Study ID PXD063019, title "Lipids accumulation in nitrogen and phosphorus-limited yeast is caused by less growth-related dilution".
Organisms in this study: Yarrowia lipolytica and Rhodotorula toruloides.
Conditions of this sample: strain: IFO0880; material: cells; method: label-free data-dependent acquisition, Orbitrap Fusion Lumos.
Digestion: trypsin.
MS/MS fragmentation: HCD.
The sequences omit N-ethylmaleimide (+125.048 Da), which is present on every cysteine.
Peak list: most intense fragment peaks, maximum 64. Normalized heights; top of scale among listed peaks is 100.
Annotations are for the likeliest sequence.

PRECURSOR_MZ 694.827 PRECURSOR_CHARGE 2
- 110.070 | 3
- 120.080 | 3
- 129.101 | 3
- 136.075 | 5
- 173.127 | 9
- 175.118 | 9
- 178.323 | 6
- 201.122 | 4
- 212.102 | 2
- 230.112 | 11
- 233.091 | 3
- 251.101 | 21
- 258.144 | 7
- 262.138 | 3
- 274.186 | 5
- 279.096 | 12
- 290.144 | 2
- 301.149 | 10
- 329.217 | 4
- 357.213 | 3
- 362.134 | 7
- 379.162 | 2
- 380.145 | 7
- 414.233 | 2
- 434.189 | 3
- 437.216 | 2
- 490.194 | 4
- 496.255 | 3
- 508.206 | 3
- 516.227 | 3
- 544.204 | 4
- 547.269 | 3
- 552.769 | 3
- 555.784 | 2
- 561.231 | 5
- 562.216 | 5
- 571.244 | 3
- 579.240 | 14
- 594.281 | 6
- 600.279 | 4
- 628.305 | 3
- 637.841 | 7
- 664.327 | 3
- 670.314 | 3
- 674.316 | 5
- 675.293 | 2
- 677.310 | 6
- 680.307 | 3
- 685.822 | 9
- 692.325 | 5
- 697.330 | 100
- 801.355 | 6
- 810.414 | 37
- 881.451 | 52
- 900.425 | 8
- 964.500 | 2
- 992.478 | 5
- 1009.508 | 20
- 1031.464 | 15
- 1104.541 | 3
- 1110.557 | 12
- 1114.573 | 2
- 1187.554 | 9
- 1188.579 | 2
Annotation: 175.118: y1 +R | 290.144: y2 +D | 437.216: y3 +F | 600.279: y4 +Y | 697.330: y5 +P | 810.414: y6 +L | 881.451: y7 +A | 1009.508: y8 +Q | 1110.557: y9 +T | 555.784: y9^2 | 279.096: b2 +N[Deamidated]Y | 380.145: b3 +T | 508.206: b4 +Q | 579.240: b5 +A | 692.325: b6 +L | 680.307: y5-NH3 | 992.478: y8-NH3 | 496.255: y8-H2O^2 | 547.269: y9-NH3^2 | 628.305: y10-H2O^2 | 362.134: b3-H2O | 490.194: b4-H2O | 561.231: b5-H2O | 562.216: b5-NH3 | 674.316: b6-H2O | 675.293: b6-NH3 | 251.101: a2 | 664.327: a6 | 685.822: precursor-H2O^2 | 212.102: TQ-H2O internal | 230.112: TQ internal | 301.149: TQA internal | 414.233: TQAL internal | 120.080: immonium F | 136.075: immonium Y
First choice: N[Deamidated]YTQALPYFDR
Probability: 98%
Not ruled out: none in contention
PTMs: deamidation on N1 | Formula: C64H89N15O20 | Cleavages seen: 9 of 10 | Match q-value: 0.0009 | Precursor neutral mass: 1387.639 Da | Order not shown by the fragments: N1-Y2